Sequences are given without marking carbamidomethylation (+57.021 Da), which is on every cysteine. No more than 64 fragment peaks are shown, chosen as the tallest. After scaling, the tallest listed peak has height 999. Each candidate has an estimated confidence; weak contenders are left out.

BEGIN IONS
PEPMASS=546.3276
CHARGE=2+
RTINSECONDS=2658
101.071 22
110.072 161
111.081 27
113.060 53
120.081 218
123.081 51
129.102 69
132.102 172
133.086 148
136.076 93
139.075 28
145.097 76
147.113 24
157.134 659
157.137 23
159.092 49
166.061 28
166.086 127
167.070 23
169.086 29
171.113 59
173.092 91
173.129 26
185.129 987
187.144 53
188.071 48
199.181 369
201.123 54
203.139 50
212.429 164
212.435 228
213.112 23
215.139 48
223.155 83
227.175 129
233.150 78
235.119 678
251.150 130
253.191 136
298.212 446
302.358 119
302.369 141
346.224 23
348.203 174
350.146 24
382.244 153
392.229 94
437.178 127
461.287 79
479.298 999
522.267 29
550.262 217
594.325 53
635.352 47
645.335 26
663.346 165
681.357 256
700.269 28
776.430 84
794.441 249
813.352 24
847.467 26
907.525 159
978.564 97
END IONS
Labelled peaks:
| m/z | ion |
|---|---|
| 110.072 | immonium H |
| 132.102 | y1 |
| 157.134 | a2 |
| 173.129 | internal-LS-CO |
| 185.129 | b2 |
| 201.123 | internal-LS |
| 223.155 | internal-HL-CO |
| 227.175 | y2-H2O |
| 235.119 | internal-PH |
| 251.150 | internal-HL |
| 298.212 | b3 |
| 348.203 | internal-PHL |
| 350.146 | internal-DPH |
| 382.244 | y3 |
| 437.178 | internal-SDPH |
| 461.287 | y4-H2O |
| 479.298 | y4 |
| 594.325 | y5 |
| 663.346 | y6-H2O |
| 681.357 | y6 |
| 776.430 | y7-H2O |
| 794.441 | y7 |
| 847.467 | b8 |
| 907.525 | y8 |
| 978.564 | y9 |
Sequence: LALLSDPHLL
Assignment confidence: 99%
Modifications: none; Monoisotopic mass: 1090.6386 Da; Bonds covered: 9 of 9; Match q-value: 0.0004; Precursor neutral mass: 1090.641 Da

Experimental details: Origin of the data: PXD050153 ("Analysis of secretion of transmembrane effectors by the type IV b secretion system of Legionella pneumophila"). Sample organism: Legionella pneumophila. The protease used was trypsin. MS/MS on Q Exactive, fragmentation by HCD.